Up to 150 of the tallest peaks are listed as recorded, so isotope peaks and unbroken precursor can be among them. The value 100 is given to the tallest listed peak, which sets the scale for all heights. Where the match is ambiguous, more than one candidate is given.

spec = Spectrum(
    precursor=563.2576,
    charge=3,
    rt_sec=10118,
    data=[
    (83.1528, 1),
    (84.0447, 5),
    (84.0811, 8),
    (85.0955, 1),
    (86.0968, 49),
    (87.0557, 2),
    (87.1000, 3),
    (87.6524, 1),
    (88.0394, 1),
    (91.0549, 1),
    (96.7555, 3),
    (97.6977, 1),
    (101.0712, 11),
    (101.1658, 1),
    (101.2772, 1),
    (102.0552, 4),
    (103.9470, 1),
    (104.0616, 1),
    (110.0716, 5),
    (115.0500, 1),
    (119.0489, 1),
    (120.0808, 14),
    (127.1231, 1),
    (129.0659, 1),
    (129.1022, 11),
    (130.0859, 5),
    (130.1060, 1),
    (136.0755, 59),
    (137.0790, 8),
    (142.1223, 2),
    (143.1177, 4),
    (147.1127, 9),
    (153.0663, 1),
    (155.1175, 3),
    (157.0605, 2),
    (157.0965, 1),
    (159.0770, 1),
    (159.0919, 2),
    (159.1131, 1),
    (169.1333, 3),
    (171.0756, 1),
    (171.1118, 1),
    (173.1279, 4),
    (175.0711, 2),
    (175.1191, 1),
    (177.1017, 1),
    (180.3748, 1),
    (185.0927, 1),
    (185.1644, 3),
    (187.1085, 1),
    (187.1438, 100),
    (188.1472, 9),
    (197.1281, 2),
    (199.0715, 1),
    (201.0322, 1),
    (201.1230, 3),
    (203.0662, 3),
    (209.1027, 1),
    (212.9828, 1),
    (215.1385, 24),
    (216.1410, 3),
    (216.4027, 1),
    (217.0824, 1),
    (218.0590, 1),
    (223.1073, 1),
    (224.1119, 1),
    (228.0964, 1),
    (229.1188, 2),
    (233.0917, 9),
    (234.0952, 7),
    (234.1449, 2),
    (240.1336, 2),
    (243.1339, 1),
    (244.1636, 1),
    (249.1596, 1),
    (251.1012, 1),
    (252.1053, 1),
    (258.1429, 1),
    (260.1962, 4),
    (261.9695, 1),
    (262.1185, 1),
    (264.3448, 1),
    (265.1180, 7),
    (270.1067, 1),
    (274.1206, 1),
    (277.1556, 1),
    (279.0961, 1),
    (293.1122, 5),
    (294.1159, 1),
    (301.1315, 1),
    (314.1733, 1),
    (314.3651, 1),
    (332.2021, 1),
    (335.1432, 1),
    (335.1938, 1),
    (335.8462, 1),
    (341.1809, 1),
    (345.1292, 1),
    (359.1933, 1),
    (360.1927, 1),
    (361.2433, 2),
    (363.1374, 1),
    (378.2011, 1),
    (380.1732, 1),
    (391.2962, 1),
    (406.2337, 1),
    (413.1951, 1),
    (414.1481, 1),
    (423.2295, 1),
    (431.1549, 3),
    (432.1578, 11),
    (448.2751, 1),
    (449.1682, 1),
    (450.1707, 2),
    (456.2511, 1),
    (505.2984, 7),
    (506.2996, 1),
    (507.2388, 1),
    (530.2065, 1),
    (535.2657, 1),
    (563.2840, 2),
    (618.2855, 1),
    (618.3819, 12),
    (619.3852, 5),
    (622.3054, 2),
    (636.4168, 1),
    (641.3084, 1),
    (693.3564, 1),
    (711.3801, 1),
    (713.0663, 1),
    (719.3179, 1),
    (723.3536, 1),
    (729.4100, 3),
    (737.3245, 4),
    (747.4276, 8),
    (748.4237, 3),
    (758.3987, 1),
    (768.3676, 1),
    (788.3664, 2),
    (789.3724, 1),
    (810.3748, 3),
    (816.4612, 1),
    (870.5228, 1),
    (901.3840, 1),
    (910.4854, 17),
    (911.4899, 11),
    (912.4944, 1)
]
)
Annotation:
mz,ion
147.1127,y1
234.1449,y2
335.1938,y3
406.2337,y4
535.2657,y5
622.3054,y6
737.3245,y7
413.1951,b4
641.3084,b6
788.3664,b7
129.1022,y1-H2O
130.0859,y1-NH3
159.0919,y3-H2O²⁺
719.3179,y7-H2O
177.1017,a2
84.0447,immonium E-H2O
84.0811,immonium K-NH3
86.0968,immonium L/I
88.0394,immonium D
102.0552,immonium E
110.0716,immonium H
120.0808,immonium F
136.0755,immonium Y
87.1000,immonium L/I isotope
130.1060,y1-H2O isotope
137.0790,immonium Y isotope
789.3724,b7 isotope
Likeliest peptide: GFAHIDFYDSEATSK - high
Mods: none; Calculated monoisotopic mass: 1686.7526 Da; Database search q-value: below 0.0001; Source protein: RRM domain-containing protein (TRIADDRAFT_57615, B3RZY1); Location: 479-493; Observed mass: 1686.751 Da; Order not fixed by the main ion series: G1-H4, I5-D6
Further peaks fit a co-eluting peptide: TLYELGSTLK, 2+, precursor 562.81. Ions: b2 215.1385, y2 260.1962, y3 361.2433, b3 378.2011, y4 448.2751, y5 505.2984, y6 618.3819, y7 747.4276, y8 910.4854

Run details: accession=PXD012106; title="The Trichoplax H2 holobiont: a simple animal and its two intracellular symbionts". The sample derives from Trichoplax sp. H2. The protease used was trypsin. MS/MS on Q Exactive, fragmentation by HCD.